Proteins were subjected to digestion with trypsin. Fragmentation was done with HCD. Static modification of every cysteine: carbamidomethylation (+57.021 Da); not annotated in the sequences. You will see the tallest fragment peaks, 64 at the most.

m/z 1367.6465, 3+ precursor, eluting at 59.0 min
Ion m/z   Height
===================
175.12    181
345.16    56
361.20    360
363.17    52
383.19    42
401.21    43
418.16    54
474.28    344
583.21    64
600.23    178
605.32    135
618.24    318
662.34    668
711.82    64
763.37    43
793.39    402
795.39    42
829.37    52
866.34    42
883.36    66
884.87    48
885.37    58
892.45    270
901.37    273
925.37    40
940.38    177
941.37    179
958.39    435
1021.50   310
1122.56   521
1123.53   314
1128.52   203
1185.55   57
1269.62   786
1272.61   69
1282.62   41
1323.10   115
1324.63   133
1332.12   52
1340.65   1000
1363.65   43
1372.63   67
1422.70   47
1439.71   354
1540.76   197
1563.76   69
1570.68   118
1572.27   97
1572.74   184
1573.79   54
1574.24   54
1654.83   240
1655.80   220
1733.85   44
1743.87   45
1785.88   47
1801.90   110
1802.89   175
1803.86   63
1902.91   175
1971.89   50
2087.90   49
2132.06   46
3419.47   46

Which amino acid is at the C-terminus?
Residue: arginine (R).

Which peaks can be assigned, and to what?
* 175.12 = y1
* 361.20 = y2
* 474.28 = y3
* 605.32 = y4
* 662.34 = y5
* 793.39 = y6
* 892.45 = y7
* 1021.50 = y8
* 1122.56 = y9
* 1269.62 = y10
* 1340.65 = y11
* 1439.71 = y12
* 1540.76 = y13
* 1654.83 = y14
* 1801.90 = y15
* 1902.91 = y16
* 1572.27 = y28(2+)
* 1324.63 = y36(3+)
* 618.24 = b6
* 901.37 = b8
* 958.39 = b9
* 1570.68 = b15
* 1422.70 = y12-17
* 1323.10 = y23-17(2+)
* 1563.76 = y28-17(2+)
* 1733.85 = y31-17(2+)
* 600.23 = b6-18
* 883.36 = b8-18
* 940.38 = b9-18
* 941.37 = b9-17
* 363.17 = internal-TFN
* 401.21 = internal-SEIA
* 418.16 = internal-TSND

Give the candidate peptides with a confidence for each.
EATSNDPWGPPSSLMSEIADLTFNTVAFTEVMGMLWR
Probability: 0.99